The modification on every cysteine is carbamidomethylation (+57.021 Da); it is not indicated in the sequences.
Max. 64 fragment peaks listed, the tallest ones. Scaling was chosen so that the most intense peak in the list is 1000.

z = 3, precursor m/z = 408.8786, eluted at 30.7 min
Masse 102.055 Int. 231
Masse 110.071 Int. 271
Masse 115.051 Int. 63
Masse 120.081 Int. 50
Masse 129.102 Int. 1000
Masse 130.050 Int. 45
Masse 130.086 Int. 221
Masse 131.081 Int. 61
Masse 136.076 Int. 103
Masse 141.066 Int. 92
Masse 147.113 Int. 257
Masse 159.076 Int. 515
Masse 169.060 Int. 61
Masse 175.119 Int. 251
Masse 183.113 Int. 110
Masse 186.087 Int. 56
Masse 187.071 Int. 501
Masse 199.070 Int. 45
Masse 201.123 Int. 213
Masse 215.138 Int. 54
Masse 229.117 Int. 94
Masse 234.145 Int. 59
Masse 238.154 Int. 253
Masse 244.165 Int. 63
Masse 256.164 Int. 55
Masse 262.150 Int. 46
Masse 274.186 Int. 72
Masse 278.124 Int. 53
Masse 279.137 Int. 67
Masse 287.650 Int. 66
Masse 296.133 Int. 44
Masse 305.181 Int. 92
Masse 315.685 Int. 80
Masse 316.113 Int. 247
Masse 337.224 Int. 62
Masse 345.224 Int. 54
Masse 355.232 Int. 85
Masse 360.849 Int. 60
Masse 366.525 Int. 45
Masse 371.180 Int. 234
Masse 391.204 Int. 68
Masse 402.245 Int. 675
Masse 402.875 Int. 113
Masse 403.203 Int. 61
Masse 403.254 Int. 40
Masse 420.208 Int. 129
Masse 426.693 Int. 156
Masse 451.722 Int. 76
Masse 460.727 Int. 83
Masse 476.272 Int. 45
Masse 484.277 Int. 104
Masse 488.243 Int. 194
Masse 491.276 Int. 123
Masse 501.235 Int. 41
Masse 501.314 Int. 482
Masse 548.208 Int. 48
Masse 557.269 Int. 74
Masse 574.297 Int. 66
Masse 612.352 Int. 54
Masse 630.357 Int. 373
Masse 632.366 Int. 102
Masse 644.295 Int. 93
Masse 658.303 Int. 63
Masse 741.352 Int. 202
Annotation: 147.113 (y1); 234.145 (y2); 305.181 (y3); 420.208 (y4); 557.269 (y5); 279.137 (y5++); 644.295 (y6); 741.352 (y7); 371.180 (y7++); 366.525 (y10+++); 256.164 (b2); 355.232 (b3); 484.277 (b4); 460.727 (b8++); 129.102 (y1-H2O); 130.086 (y1-NH3); 426.693 (y8-H2O++); 238.154 (b2-H2O); 337.224 (b3-H2O); 451.722 (b8-H2O++); 402.875 (prec-H2O+++); 403.203 (prec-NH3+++); 102.055 (immonium E); 110.071 (immonium H)
Top hit: [Formyl]-VKVEPSHDASK
Est. probability: 85%
Next best: something else (15%)
Modifications: formylation on the N-terminus | Calculated monoisotopic mass: 1223.6146 Da | Mass error: -0.5 ppm | Cleavages seen: 10 of 10 | Precursor neutral mass: 1223.614 Da | Residues whose order the peaks leave open: none

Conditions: Sample species: Mus musculus. Experimental condition: genotype: wild type; material: spleen; extract: integral membrane fraction (carbonate-extracted); time: adult. Digestion of the proteins employed trypsin.